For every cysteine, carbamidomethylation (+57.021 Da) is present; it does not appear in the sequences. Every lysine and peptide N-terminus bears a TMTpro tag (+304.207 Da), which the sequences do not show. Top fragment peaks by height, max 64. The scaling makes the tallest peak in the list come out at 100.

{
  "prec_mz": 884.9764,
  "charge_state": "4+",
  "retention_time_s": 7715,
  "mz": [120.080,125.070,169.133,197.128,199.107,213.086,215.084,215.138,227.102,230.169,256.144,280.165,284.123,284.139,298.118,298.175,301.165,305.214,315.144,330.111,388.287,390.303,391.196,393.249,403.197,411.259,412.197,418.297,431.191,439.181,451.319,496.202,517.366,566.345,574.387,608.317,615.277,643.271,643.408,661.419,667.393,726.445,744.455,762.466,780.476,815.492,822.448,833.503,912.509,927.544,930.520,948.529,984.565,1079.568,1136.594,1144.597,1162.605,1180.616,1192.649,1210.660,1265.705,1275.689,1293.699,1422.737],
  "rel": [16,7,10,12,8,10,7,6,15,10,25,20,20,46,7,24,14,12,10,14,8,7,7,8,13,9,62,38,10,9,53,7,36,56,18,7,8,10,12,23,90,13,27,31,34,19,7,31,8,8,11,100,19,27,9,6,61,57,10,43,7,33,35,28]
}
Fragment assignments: 451.319 y1 | 566.345 y2 | 667.393 y3 | 780.476 y4 | 927.544 y5 | 984.565 y6 | 1210.660 y8 | 1422.737 y10 | 418.297 b1 | 517.366 b2 | 574.387 b3 | 661.419 b4 | 762.466 b5 | 833.503 b6 | 948.529 b7 | 1079.568 b8 | 1180.616 b9 | 1293.699 b10 | 1192.649 y8-H2O | 643.408 b4-H2O | 744.455 b5-H2O | 815.492 b6-H2O | 930.520 b7-H2O | 1162.605 b9-H2O | 1275.689 b10-H2O | 390.303 a1 | 1265.705 a10 | 169.133 int(PV-CO) | 197.128 int(PV) | 199.107 int(PE-CO) | 213.086 int(PD) | 215.138 int(TL) | 227.102 int(PE) | 256.144 int(PW-CO) | 280.165 int(PVT-H2O) | 284.123 int(PEG) | 284.139 int(PW) | 298.175 int(PVT) | 315.144 int(WQ) | 411.259 int(PVTL) | 412.197 int(PWQ) | 431.191 int(PEGF) | 439.181 int(PDPE) | 496.202 int(PDPEG) | 608.317 int(PWQPV) | 643.271 int(PDPEGF) | 120.080 Imm-F | 305.214 intact tag
Proposed peptides:
* LVGSTADMTLPWQPVTLPDPEGFLTDK (confidence 0.99)
PTMs: only the fixed ones
Chemical formula: C149[13C]14H256N32[15N]4O48S
Calculated monoisotopic mass: 3535.8770 Da
Mass error: -0.1 ppm
Bonds covered: 18 of 26
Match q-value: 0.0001
Observed mass: 3535.876 Da
Order not fixed by the main ion series: P11-L17, P18-D19, P20-E21

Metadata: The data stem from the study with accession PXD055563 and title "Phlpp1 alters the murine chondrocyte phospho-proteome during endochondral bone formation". The sample is from Mus musculus. Sample details: material: chondrocytes; extract: total protein (unenriched); fraction: 11. Digestion enzyme: trypsin. Analysis was carried out on Orbitrap Fusion Lumos.